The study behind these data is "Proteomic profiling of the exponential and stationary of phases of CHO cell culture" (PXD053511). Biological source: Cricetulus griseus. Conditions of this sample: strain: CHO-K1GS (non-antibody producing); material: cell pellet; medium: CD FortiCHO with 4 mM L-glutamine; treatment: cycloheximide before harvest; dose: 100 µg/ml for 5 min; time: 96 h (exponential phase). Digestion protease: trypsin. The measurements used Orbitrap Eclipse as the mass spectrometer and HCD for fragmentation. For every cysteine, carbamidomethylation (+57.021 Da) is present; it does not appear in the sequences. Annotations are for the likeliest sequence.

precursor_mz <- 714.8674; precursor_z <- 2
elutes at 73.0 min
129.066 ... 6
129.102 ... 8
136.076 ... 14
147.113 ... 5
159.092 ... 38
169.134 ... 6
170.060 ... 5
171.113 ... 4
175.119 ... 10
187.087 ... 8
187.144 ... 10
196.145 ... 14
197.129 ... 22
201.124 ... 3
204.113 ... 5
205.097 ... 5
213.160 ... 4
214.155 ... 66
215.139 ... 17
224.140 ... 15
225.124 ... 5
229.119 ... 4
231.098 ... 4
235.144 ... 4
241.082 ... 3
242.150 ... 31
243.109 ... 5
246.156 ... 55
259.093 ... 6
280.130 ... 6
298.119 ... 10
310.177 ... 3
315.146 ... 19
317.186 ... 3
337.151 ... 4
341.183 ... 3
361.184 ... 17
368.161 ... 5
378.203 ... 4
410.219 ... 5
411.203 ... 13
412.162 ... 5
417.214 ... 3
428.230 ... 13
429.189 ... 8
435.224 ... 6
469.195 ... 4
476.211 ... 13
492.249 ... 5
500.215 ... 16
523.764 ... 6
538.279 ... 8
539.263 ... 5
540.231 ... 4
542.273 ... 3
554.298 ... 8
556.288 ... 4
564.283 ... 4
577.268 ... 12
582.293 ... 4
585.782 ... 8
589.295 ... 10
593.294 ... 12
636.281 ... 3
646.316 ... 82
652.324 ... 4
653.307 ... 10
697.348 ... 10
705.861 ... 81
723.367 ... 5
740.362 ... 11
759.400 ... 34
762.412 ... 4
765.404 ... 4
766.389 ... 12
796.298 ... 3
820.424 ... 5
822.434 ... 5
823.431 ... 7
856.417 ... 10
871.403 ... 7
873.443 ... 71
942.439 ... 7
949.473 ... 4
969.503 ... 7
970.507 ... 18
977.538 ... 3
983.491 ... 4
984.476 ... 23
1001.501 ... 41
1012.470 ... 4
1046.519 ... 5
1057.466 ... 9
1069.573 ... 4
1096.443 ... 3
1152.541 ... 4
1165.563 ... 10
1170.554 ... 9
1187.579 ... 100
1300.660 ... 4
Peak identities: 175.119 = y1 +R, 246.156 = y2 +A, 361.184 = y3 +D, 476.211 = y4 +D, 589.295 = y5 +L, 646.316 = y6 +G, 759.400 = y7 +L, 873.443 = y8 +N, 1001.501 = y9 +Q, 1187.579 = y10 +W, 1300.660 = y11 +I, 242.150 = b2 +QI, 428.230 = b3 +W, 556.288 = b4 +Q, 315.146 = y6-NH3^2+, 856.417 = y8-NH3, 983.491 = y9-H2O, 984.476 = y9-NH3, 492.249 = y9-H2O^2+, 1170.554 = y10-NH3, 585.782 = y10-NH3^2+, 224.140 = b2-H2O, 225.124 = b2-NH3, 410.219 = b3-H2O, 411.203 = b3-NH3, 538.279 = b4-H2O, 539.263 = b4-NH3, 652.324 = b5-H2O, 653.307 = b5-NH3, 765.404 = b6-H2O, 766.389 = b6-NH3, 822.434 = b7-H2O, 1165.563 = b10-H2O, 214.155 = a2, 705.861 = parent-H2O^2+, 171.113 = internal LG, 201.124 = internal LD-CO, 229.119 = internal LD, 243.109 = internal QN, 429.189 = internal WQN, 542.273 = internal IWQN, 159.092 = imm. W
Proposed peptide: QIWQNLGLDDAR
Confidence: 99%
Mods: none
Elemental formula: C62H97N19O20
Calculated monoisotopic mass: 1427.7157 Da
Mass error: +3.2 ppm
Cleavages seen: 11 of 11
Protein match: Alanine--tRNA ligase (Aars1, G3IG23)
Species: Cricetulus griseus
Order taken from the database: none